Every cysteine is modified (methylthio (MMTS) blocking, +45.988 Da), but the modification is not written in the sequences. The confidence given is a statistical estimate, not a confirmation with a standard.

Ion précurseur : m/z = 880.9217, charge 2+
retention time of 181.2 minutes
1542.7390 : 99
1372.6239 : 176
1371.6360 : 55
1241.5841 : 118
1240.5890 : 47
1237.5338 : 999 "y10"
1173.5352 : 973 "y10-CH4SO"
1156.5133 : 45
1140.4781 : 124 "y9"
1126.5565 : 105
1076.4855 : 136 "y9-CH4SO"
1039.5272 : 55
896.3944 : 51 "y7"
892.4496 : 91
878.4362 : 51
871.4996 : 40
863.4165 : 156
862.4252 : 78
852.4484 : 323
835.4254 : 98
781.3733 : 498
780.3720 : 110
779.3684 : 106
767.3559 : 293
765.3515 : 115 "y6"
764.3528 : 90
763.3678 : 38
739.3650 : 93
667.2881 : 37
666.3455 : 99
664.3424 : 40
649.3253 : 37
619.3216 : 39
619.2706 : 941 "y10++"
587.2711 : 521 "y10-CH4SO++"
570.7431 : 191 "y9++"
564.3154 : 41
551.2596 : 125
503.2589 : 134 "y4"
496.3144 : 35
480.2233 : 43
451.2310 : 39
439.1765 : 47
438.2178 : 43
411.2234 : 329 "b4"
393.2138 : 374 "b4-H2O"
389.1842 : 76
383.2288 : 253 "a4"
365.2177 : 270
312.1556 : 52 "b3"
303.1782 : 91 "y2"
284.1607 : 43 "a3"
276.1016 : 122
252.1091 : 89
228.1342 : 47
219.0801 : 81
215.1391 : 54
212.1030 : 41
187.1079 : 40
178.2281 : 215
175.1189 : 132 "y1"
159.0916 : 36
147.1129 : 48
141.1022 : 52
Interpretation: [Gln->pyro-Glu]-QLSVIPPM[Oxidation]MFDAEQR
Probability correct: 0.95
Modifications: cyclisation to pyroglutamate on the N-terminus and oxidation on M8 | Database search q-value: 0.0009 | Source protein: Nuclear receptor corepressor 1 (Ncor1, Q60974) | Protein positions: 399-413 | Protein's organism: Mus musculus

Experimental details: Sample: Mus musculus. Experimental condition: strain: TSGFP trophoblast stem cell line; material: trophoblast stem cells; genotype: Tbl1x-3xFlag overexpression; treatment: PD0325901; dose: 3 µM; extract: anti-FLAG co-immunoprecipitation of nuclear extract, on-bead digest; method: Orbitrap Fusion Lumos. The digestion used trypsin. Precursors were fragmented using HCD.